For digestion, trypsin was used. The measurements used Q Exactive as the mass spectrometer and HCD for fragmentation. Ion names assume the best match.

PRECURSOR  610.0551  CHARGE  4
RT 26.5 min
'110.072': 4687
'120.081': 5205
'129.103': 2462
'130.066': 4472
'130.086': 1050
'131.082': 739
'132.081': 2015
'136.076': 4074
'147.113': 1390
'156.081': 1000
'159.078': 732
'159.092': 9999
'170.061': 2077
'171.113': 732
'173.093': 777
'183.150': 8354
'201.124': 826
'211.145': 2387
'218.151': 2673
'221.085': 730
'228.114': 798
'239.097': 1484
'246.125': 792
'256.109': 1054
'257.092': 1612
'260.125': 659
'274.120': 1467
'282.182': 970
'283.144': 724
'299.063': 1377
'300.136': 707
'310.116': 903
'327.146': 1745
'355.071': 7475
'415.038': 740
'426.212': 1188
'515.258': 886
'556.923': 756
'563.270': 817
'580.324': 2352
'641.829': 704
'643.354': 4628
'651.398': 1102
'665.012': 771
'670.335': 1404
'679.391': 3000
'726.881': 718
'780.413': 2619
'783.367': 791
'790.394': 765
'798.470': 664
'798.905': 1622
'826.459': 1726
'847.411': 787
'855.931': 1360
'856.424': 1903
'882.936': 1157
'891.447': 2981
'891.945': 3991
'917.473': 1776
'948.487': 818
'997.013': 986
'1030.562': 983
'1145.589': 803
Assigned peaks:
ion	m/z
y1	147.113
y2	218.151
y6	643.354
y7	780.413
y8	917.473
y9	1030.562
y10	1145.589
y11++	641.829
y12++	670.335
y13++	726.881
y15++	798.905
y16++	855.931
y17++	891.447
b2	274.120
y1-H2O	129.103
y1-NH3	130.086
y2-NH3	201.124
y15-NH3++	790.394
y16-NH3++	847.411
y17-NH3++	882.936
b2-H2O	256.109
b3-H2O	327.146
a2	246.125
internal SAT	260.125
internal PIA	282.182
internal GHD	310.116
internal PRGD	426.212
immonium H	110.072
immonium W	159.092
y17++ 13C	891.945
Candidate: WSATPIANGSLGHDIHHPRGDAK
Certainty: fairly confident, 90%
Chemical formula: C106H161N35O32
Monoisotopic mass: 2436.2047 Da
Mass error: -5.5 ppm
Matched intensity: 47%
Peptide ends: one end was not made by the enzyme
Order not fixed by the main ion series: W1-S2, A3-I6, G9-S10, P18-D21